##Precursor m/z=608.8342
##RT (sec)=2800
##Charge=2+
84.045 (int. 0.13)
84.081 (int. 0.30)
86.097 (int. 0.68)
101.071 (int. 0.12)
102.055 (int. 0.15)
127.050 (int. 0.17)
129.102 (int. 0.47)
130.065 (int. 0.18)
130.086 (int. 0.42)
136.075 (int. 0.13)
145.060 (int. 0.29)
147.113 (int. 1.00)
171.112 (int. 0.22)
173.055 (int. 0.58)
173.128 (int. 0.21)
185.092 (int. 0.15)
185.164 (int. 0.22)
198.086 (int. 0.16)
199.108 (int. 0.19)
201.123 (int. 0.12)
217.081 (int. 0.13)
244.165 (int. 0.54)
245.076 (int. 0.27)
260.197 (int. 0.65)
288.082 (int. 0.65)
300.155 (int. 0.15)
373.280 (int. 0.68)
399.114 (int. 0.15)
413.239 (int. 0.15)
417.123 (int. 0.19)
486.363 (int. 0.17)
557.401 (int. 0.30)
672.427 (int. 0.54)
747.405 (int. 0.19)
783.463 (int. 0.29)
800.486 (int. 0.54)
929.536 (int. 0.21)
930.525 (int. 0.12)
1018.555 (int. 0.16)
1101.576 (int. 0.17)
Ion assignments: y1 +K at 147.11, y2 +P at 244.17, y7 at 747.41, y10 +SAL at 1018.56, b2 +TP at 199.11, y1-H2O at 129.10, y1-NH3 at 130.09, y4-NH3 at 413.24, a2 at 171.11, imm K-NH3 at 84.08, imm L/I at 86.10
ID: TPSALSMVSVPK
Probability correct: 90%
Competing matches: none close
Mods: none | Formula: C53H93N13O17S | Theoretical neutral mass: 1215.6533 Da | Precursor mass error: +0.4 ppm | Bond coverage: 4 of 11 | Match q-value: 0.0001 | Protein: Regulator of the glycerol channel 1 (RGC1, Q06108) | Protein positions: 650-661 | Protein's organism: Saccharomyces cerevisiae

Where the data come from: The sample comes from Saccharomyces cerevisiae. The sample: strain: BY4741; material: cells; genotype: ARD1-protein A tagged; treatment: bait Ard1p (NatA); extract: IgG affinity purification of translating ribosomes (sel-TRAP). Cleavage enzyme: trypsin. The fragmentation method was HCD, and the measurements were made on Q Exactive.